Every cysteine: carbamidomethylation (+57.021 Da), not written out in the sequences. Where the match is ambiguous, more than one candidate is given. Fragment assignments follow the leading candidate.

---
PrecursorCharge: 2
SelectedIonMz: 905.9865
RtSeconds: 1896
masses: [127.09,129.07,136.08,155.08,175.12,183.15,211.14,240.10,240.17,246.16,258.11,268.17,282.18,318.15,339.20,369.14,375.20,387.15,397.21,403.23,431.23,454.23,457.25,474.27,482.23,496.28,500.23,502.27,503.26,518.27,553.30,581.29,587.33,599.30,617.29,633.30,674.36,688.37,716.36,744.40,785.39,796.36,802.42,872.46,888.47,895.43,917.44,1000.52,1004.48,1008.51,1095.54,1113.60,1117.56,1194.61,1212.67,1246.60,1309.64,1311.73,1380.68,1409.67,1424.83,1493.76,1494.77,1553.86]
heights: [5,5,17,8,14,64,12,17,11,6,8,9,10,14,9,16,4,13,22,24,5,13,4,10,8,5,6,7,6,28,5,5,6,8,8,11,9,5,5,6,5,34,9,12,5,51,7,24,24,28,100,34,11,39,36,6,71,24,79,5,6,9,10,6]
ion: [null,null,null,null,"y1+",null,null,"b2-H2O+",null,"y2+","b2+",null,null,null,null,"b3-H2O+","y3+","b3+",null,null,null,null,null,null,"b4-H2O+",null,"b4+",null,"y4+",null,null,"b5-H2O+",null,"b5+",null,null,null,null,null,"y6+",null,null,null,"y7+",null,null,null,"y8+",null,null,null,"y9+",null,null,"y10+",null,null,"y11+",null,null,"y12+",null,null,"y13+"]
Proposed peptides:
* EQEIVVLQQQLQEAR	0.99
Monoisotopic mass: 1809.9585 Da | Error: -0.0 ppm | Matched intensity: 24% | Cleavages seen: 12 of 14 | From protein: Centrosome-associated protein CEP250 (CEP250, Q9BV73) | Residues: 1777-1791 | Order taken from the database: E1-Q2, Q10-L11

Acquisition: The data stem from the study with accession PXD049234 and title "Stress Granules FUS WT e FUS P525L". Derived from Homo sapiens. The study characterises the protein content of stress granules in a neural human cell model carrying wild-type FUS or the ALS-linked FUS P525L mutant. Stress granules induced by arsenite were immunoprecipitated through GFP-tagged G3BP1, with beads-only controls, in triplicate. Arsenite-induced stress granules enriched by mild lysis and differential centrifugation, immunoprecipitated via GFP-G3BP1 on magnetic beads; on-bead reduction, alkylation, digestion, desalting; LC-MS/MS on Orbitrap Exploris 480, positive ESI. Conditions of this sample: material: stress granule immunoprecipitate; genotype: FUS wild type; treatment: anti-GFP pull-down (GFP-G3BP1); stress: sodium arsenite 0.5 mM. The protease here was trypsin. Fragmentation: HCD; instrument: Orbitrap Exploris 480.